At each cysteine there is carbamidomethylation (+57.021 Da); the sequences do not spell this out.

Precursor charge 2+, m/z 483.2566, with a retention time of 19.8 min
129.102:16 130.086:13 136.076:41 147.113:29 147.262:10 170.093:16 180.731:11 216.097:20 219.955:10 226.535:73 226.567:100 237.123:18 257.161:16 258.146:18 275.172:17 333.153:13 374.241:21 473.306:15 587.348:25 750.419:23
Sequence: GGTYNVVQK (99%)
Modified residues: none
Theoretical neutral mass: 964.4978 Da
Cleavages seen: 6 of 8
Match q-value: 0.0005
Protein: FecR family protein (SAMN02745226_00216, A0A1M7RVH0)
Protein positions: 214-222
Species: Fervidobacterium gondwanense
Residues whose order the peaks leave open: G1-T3
Ions assigned:
  147.113 y1
  275.172 y2
  374.241 y3
  473.306 y4
  587.348 y5
  750.419 y6
  216.097 b3
  129.102 y1-H2O
  130.086 y1-NH3
  257.161 y2-H2O
  258.146 y2-NH3
  136.076 Imm-Y

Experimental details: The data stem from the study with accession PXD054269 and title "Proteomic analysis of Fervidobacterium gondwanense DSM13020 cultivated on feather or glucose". Sampled organism(s): Fervidobacterium gondwanense DSM 13020. The study asks which enzymes thermophilic Fervidobacterium strains use to degrade feather keratin, comparing cells grown on chicken feather or glucose as sole carbon source. This dataset covers the non-keratinolytic strain F. gondwanense DSM 13020, used as a negative control, with both cellular proteome and exoproteome analysed by label-free shotgun proteomics. Sample conditions: strain: DSM 13020; genome: CP126501. Digested with trypsin. For these measurements the instrument was Orbitrap Exploris 480.